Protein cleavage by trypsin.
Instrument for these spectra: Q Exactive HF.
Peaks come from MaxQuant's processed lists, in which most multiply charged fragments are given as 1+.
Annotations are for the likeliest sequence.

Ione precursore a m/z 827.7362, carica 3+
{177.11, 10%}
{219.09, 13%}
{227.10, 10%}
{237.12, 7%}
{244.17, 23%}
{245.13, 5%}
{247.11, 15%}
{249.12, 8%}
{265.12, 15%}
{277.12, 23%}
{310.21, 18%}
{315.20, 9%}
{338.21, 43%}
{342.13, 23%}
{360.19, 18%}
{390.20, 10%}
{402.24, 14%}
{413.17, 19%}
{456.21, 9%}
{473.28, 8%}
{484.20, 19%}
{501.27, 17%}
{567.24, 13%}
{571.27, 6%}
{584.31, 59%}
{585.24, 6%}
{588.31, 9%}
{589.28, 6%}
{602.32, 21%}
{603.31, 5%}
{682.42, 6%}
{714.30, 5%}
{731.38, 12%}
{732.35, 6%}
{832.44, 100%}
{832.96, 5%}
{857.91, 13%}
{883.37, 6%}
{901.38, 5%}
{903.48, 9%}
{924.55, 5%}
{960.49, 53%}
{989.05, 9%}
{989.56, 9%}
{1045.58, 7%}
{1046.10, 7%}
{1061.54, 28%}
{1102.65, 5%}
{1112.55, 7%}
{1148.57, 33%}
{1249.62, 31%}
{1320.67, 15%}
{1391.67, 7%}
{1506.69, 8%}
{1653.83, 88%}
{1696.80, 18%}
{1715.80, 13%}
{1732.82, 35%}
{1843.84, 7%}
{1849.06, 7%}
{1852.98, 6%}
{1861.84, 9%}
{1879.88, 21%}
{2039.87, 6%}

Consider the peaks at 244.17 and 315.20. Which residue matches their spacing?
The spacing comes out at 71.03. That corresponds to alanine (A), residue mass 71.04.

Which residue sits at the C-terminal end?
Residue: lysine (K).

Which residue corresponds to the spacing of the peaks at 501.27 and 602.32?
The match is threonine (T): gap 101.05, residue mass 101.05.

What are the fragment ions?
244.17 y(2) +PK | 315.20 y(3) +A | 402.24 y(4) +S | 588.31 y(5) +W | 832.44 y(7) +PF | 903.48 y(8) +A | 960.49 y(9) +G | 1061.54 y(10) +T | 1148.57 y(11) +S | 1249.62 y(12) +T | 1320.67 y(13) +A | 1732.82 y(17) | 1879.88 y(18) +F | 338.21 b(3) +(-17.03)-QLI | 501.27 b(4) +Y | 602.32 b(5) +T | 1715.80 y(17)-NH3 | 857.91 y(17)-H2O²⁺ | 584.31 b(5)-H2O | 731.38 b(6)-H2O | 310.21 a(3) | 227.10 internal PE | 237.12 internal YT-CO | 245.13 internal FP | 247.11 internal YT-H2O | 249.12 internal TF | 265.12 internal YT | 342.13 internal PED | 413.17 internal PEDA | 484.20 internal PEDAA | 589.28 internal PFWSA

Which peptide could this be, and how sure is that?
(-17.03)-QLIYTFPEDAATSTGAPFWSAPK (99%)

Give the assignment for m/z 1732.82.
Identity of m/z 1732.82: y(17) - the last 17 residues (PEDAATSTGAPFWSAPK), charge 1+.